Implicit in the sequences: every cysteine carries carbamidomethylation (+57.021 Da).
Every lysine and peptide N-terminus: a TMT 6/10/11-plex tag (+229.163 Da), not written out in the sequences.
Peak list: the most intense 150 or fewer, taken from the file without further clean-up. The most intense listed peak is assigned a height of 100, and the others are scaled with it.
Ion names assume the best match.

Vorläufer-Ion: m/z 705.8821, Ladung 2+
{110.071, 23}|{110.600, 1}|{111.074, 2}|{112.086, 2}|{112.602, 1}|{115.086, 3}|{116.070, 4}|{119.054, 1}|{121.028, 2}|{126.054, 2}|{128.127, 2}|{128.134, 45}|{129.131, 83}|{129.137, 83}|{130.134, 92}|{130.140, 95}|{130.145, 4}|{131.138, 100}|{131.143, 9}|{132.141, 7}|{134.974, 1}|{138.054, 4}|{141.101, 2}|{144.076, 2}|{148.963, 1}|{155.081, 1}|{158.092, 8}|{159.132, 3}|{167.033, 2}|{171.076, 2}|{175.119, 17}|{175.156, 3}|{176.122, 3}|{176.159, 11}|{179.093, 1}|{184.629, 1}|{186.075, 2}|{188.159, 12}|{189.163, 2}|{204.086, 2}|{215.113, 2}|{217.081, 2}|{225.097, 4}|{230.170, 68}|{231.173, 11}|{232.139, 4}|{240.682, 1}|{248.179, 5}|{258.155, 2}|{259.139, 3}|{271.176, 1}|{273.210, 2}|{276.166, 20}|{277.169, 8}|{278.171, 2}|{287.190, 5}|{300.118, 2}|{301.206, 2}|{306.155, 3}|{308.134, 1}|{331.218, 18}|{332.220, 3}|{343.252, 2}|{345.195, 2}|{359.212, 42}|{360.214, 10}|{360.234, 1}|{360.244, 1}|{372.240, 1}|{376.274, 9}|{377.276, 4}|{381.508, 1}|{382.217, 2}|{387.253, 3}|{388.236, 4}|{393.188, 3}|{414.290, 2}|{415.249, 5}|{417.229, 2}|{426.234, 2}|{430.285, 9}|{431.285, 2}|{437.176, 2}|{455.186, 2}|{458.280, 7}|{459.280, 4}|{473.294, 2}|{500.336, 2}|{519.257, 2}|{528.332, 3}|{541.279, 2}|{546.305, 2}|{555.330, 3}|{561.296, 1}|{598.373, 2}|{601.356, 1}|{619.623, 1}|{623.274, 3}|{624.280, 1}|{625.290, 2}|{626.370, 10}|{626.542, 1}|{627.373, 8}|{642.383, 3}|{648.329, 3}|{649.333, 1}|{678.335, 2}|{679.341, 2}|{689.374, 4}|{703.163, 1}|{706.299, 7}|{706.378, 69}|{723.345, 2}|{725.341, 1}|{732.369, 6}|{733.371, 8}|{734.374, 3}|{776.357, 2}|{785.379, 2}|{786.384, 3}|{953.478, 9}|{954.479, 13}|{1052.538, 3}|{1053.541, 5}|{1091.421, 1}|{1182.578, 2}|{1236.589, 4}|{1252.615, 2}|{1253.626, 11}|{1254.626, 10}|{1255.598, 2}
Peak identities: 175.12: y1 +R, 232.14: y2 +G, 561.30: y5 +TEV, 648.33: y6 +S, 785.38: y7 +H, 953.48: y9 +PA, 1052.54: y10 +V, 359.21: b1 +E, 458.28: b2 +V, 555.33: b3 +P, 626.37: b4 +A, 382.22: b5++ +H, 158.09: y1-NH3, 215.11: y2-NH3, 331.22: a1, 430.29: a2, 598.37: a4, 306.16: int(PAH), 393.19: int(PAHS), 455.19: int(HSTE), 623.27: int(PAHSTE), 110.07: imm(H), 112.09: imm(R-NH3), 230.17: intact tag, 128.13: reporter ion, 128.13: reporter ion, 129.13: reporter ion, 129.14: reporter ion, 130.13: reporter ion, 130.14: reporter ion, 130.15: reporter ion, 131.14: reporter ion, 131.14: reporter ion, 111.07: imm(H) isotope, 132.14: reporter ion isotope, 176.12: y1 isotope, 231.17: intact tag isotope, 332.22: a1 isotope, 360.21: b1 isotope, 431.29: a2 isotope, 459.28: b2 isotope, 624.28: int(PAHSTE) isotope, 627.37: b4 isotope, 649.33: y6 isotope
Peptide matches:
#1 EVPAHSTEVGR - very high
Monoisotopic mass: 1409.7466 Da
Error: +2.2 ppm
Backbone bonds with an ion: 8 of 10
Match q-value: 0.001
Stretches of unproven order: T7-V9

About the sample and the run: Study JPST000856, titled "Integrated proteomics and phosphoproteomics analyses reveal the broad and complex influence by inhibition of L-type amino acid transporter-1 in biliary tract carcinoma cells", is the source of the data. The sample derives from Homo sapiens. The digest was prepared with trypsin. Acquired on Q Exactive.